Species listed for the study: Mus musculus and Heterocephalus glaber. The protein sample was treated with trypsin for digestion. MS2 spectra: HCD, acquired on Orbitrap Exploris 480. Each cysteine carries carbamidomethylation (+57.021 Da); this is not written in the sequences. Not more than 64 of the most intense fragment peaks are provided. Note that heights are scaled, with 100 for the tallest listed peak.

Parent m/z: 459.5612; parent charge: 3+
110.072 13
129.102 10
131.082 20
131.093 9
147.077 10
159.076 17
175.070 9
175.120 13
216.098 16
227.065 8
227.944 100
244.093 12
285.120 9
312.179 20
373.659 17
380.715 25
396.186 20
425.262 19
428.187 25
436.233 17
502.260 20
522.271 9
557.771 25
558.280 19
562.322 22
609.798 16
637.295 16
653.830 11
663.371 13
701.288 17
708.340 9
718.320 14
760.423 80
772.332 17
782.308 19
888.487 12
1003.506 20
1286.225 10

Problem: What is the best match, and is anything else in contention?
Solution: ASSQDQPTHLHR
Probability correct: 0.99
Runners-up: none found

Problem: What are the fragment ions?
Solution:
175.120: y(1)
312.179: y(2)
425.262: y(3)
562.322: y(4)
663.371: y(5)
760.423: y(6)
380.715: y(6) 2+
888.487: y(7)
1003.506: y(8)
502.260: y(8) 2+
609.798: y(10) 2+
159.076: b(2)
436.233: y(7)-NH3 2+
557.771: y(9)-NH3 2+
131.082: a(2)
147.077: int(SS-CO)
175.070: int(SS)
216.098: int(SQ)
244.093: int(QD)
110.072: immonium H